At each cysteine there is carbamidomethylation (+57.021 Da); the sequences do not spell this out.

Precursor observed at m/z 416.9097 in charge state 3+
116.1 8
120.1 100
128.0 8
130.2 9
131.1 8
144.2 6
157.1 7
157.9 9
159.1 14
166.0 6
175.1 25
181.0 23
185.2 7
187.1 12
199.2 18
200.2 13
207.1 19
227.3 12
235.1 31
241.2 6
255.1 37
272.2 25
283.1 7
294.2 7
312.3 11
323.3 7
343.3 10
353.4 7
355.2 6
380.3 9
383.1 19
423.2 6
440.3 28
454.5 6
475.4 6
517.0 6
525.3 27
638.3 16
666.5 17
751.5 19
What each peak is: 159.1 immonium W, 175.1 y1, 272.2 a2, 294.2 y2-H2O, 312.3 y2, 383.1 y3, 475.4 y9^2+, 525.3 y5, 638.3 y6, 751.5 y7
Top hit: WLPTLLAAAHR
Confidence in the match: 0.99
Modified residues: none | Formula: C59H93N17O13 | Calculated mass: 1247.7139 Da | Mass error: -5.3 ppm | Matched intensity: 27% | Bond coverage: 7 of 10 | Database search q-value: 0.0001 | Source protein: Ubiquitin-like modifier-activating enzyme ATG7 (AB1Y20_020530, A0AB34JVI4) | Protein positions: 495-505 | Species: Prymnesium parvum | Observed mass: 1247.707 Da | Order not fixed by the main ion series: W1-L2, P3-T4

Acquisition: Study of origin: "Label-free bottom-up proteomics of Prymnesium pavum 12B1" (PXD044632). In terms of species, the sample is from Prymnesium parvum. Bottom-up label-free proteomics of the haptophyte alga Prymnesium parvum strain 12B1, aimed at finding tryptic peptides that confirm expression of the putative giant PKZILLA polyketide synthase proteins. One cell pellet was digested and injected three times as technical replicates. The sample: strain: 12B1; material: lyophilized cell pellet; extract: tryptic peptides (urea/SDS lysate). The peptides result from digestion with trypsin. Setup: Orbitrap Fusion, HCD. Fragments were measured at unit resolution, so match them within 0.5 m/z.